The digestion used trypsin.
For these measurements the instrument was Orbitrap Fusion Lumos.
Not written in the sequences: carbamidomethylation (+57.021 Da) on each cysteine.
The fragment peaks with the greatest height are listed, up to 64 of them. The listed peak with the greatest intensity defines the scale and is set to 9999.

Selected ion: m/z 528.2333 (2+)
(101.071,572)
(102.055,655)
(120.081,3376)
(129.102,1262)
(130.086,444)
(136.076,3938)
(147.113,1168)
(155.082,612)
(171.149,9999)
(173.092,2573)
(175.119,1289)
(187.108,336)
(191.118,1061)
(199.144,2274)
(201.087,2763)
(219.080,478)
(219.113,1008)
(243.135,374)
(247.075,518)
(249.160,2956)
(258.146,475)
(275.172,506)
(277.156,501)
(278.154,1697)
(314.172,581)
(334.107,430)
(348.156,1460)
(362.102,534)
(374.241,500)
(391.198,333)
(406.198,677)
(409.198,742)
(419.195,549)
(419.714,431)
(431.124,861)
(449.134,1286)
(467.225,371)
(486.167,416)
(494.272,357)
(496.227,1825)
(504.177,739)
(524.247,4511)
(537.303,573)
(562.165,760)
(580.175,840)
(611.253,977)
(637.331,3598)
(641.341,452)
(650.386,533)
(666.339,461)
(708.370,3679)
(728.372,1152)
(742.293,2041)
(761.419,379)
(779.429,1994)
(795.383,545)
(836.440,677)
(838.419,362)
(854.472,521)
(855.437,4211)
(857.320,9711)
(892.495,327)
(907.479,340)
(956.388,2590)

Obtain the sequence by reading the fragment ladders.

Precursor (2+) at m/z 528.2333: neutral mass 1054.452 Da.

y ions: C-terminus first, starting mass water plus a proton (19.018):
y1 147.113: +128.095 = K
y2 278.154: +131.041 = M
y3 409.198: +131.044 = M
y4 496.227: +87.029 = S
y5 611.253: +115.026 = D
y6 742.293: +131.040 = M
y7 857.320: +115.027 = D
y8 956.388: +99.068 = V
Mass difference, last y ion to MH+: 99.07 = V

b series from the N-terminal end, starting value H+ (1.007):
b2 199.144: +198.137 = possibly V + V
b3 314.172: +115.028 = D

The peptide comes out as VVDMDSMMK, calculated mass 1054.450 Da.

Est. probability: 99%
Marked peaks: y1-H2O 129.102, y1-NH3 130.086, y1 147.113, a2 171.149, b2 199.144, y2 278.154, b3 314.172, int. MDS 334.107, int. DMD 362.102, y3 409.198, int. DMDS 449.134, y4 496.227, y5 611.253, y6 742.293, y7 857.320, y8 956.388